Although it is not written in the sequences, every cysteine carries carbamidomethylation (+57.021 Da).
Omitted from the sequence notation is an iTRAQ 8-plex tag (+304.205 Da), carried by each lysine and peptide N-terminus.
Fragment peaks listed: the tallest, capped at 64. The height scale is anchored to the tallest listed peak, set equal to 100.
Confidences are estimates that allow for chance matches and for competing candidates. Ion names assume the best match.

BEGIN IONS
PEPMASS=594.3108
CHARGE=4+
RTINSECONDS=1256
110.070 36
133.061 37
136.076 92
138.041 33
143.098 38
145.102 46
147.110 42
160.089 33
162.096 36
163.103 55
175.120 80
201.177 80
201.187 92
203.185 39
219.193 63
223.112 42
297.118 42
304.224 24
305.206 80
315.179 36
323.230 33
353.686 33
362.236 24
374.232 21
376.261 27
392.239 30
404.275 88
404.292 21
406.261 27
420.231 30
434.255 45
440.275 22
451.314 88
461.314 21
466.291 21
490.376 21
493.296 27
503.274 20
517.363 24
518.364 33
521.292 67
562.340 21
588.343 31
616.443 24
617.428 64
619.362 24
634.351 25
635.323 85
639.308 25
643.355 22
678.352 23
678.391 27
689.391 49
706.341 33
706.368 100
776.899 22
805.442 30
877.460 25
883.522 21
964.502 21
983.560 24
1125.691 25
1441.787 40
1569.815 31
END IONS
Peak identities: 175.120 y1, 304.224 y2++, 883.522 y4, 1125.691 y6, 1441.787 y9, 1569.815 y10, 392.239 b1, 521.292 b2, 635.323 b3, 706.368 b4, 805.442 b5, 776.899 y10-NH3++, 503.274 b2-H2O, 493.296 a2
Likeliest peptide: SENAVQANMELEFKR, secure
Molecular formula: C88[13C]14H168N28[15N]2O32S
Calculated mass: 2373.2572 Da
Matched intensity: 24%
Bond coverage: 10 of 14
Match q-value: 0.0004
Neutral mass: 2373.214 Da

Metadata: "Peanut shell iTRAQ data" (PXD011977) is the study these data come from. The sample was taken from Arachis hypogaea. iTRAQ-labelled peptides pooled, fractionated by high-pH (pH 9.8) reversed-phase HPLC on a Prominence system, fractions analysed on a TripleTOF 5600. Recorded for this sample: run type: fraction series; material: shell; extract: high-pH reversed-phase peptide fraction; itraq channels: mixed treatment conditions. The proteins had been digested by trypsin. Measurements were performed with TripleTOF 5600 as the instrument.